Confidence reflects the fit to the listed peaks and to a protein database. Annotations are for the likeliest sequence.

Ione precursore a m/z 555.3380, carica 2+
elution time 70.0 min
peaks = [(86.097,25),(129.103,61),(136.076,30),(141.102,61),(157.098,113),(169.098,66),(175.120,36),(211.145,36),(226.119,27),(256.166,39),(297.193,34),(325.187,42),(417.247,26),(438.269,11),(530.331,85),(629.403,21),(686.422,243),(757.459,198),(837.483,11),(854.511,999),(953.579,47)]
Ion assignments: y1 (175.120); y3 (417.247); y4 (530.331); y5 (629.403); y6 (686.422); y7 (757.459); y8 (854.511); y9 (953.579); b2 (157.098); b3 (256.166); y8-17 (837.483); a2 (129.103); internal PA-28 (141.102); internal PA (169.098); internal PAG (226.119); internal VPAG (325.187); internal PAGVI (438.269); Imm-L/I (86.097)
Possible peptides:
#1 GVVPAGVILER - almost certain, 99%
Modifications: none
Elemental formula: C50H88N14O14
Explained intensity: 95%
Backbone bonds with an ion: 8 of 10
Protein's organism: Homo sapiens
Measured neutral mass: 1108.661 Da
Residues whose order the peaks leave open: G1-V2, L9-E10

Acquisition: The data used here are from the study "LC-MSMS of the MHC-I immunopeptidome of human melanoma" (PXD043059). Material from Homo sapiens was analysed. Sample conditions: extract: MHC class I immunoprecipitated peptides. These peptides were analyzed without prior protease digestion. What were the spectra measured on? orbitrap.